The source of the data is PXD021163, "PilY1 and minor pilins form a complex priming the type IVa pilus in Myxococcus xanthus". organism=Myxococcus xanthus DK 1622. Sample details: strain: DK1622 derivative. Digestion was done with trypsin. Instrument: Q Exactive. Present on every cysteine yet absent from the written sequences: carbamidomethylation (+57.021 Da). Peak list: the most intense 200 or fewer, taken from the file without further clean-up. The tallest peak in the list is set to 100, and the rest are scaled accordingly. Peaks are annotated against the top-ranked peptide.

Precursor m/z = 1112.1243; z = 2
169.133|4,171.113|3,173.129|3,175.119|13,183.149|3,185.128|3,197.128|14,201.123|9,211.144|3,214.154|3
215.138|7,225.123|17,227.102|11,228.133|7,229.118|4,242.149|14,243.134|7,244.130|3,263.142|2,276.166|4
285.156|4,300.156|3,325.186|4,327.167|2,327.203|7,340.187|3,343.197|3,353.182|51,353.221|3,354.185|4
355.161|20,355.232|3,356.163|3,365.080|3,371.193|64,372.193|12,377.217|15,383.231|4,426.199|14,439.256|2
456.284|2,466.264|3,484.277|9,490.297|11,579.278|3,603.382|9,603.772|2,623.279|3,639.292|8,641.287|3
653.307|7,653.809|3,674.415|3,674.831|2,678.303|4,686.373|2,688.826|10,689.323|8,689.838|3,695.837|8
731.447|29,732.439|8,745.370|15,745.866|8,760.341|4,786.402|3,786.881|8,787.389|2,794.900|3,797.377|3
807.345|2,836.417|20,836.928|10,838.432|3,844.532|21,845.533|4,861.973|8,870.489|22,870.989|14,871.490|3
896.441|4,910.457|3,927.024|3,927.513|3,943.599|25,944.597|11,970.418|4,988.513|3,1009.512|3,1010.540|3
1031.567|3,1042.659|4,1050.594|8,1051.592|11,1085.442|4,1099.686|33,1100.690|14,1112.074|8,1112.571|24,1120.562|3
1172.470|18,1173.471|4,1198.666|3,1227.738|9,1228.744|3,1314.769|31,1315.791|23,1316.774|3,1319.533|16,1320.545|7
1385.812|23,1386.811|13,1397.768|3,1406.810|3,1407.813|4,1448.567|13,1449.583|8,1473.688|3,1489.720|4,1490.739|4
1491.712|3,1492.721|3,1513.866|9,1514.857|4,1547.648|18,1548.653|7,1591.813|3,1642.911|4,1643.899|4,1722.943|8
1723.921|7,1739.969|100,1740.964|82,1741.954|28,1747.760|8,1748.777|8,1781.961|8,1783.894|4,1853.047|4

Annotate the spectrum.
175.12 y1 | 276.17 y2 | 377.22 y3 | 490.30 y4 | 603.38 y5 | 674.42 y6 | 731.45 y7 | 844.53 y8 | 943.60 y9 | 1042.66 y10 | 1099.69 y11 | 1227.74 y12 | 1314.77 y13 | 1385.81 y14 | 1513.87 y15 | 1642.91 y16 | 1739.97 y17 | 870.49 y17++ | 1853.05 y18 | 927.02 y18++ | 243.13 b2 | 371.19 b3 | 484.28 b4 | 838.43 b7 | 1722.94 y17-NH3 | 861.97 y17-NH3++ | 225.12 b2-H2O | 353.18 b3-H2O | 466.26 b4-H2O | 215.14 a2 | 343.20 a3 | 456.28 a4 | 171.11 internal-LG | 183.15 internal-LP-CO | 185.13 internal-AL | 211.14 internal-LP | 214.15 internal-LQ-CO | 227.10 internal-PE | 242.15 internal-LQ | 285.16 internal-QGV | 340.19 internal-LPE | 355.16 internal-PEQ | 355.23 internal-LQL | 426.20 internal-PEQA | 641.29 internal-PEQASQ | 354.19 b3-H2O 13C | 356.16 internal-PEQ 13C | 372.19 b3 13C | 845.53 y8 13C | 870.99 y17++ 13C | 871.49 y17++ 13C2 | 944.60 y9 13C | 1100.69 y11 13C | 1228.74 y12 13C | 1386.81 y14 13C | 1514.86 y15 13C | 1740.96 y17 13C | 1741.95 y17 13C2

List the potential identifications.
- ELQLPEQASQGVVLGALLTTR (near certain)

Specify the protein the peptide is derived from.
Lipoprotein (MXAN_4900, Q1D2R6), residues 53 to 73.

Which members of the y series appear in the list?
y1, y2, y3, y4, y5, y6, y7, y8, y9, y10, y11, y12, y13, y14, y15, y16, y17 and y18.

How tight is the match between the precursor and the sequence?
A theoretical m/z of 1112.1208 puts the error at +3.1 ppm.

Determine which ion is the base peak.
The m/z 1739.969 peak is y17, meaning the last 17 residues (PEQASQGVVLGALLTTR), charge 1+.